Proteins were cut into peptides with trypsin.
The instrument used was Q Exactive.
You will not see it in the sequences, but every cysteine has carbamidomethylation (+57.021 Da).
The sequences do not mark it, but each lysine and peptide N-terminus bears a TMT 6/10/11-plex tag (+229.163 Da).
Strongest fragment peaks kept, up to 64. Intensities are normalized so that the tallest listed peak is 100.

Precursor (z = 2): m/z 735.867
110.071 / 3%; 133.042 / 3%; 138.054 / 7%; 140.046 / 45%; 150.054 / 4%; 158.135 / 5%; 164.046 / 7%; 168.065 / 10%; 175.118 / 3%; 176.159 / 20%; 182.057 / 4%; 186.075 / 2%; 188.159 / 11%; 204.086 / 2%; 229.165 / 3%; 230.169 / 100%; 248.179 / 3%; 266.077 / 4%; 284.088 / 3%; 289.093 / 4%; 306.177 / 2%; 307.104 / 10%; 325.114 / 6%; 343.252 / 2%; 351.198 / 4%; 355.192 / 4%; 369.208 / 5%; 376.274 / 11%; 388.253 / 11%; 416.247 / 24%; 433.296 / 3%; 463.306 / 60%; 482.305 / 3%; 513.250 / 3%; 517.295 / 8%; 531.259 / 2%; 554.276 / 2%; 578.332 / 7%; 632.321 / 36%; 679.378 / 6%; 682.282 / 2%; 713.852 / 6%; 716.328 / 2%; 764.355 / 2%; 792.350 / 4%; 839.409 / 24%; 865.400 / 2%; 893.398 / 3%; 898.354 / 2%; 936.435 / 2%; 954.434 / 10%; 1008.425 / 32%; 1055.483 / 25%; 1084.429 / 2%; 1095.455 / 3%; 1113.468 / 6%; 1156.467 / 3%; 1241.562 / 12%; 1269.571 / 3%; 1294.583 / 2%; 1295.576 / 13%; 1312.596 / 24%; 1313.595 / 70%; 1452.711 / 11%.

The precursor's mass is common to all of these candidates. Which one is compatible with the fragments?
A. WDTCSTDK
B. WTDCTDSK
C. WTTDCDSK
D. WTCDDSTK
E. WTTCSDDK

Option B: WTDCTDSK. Matching b and y ions: 8 for A, 14 for B, 10 for C, 8 for D and 7 for E.

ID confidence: near certain, 99%
Explained peaks: y1 at 376.27 | y2 at 463.31 | y3 at 578.33 | y4 at 679.38 | y5 at 839.41 | y6 at 954.43 | y7 at 1055.48 | b1 at 416.25 | b2 at 517.30 | b3 at 632.32 | b4 at 792.35 | b5 at 893.40 | b6 at 1008.43 | b7 at 1095.46 | a1 at 388.25 | a4 at 764.36 | a5 at 865.40 | Imm-C(cam) at 133.04 | whole tag at 230.17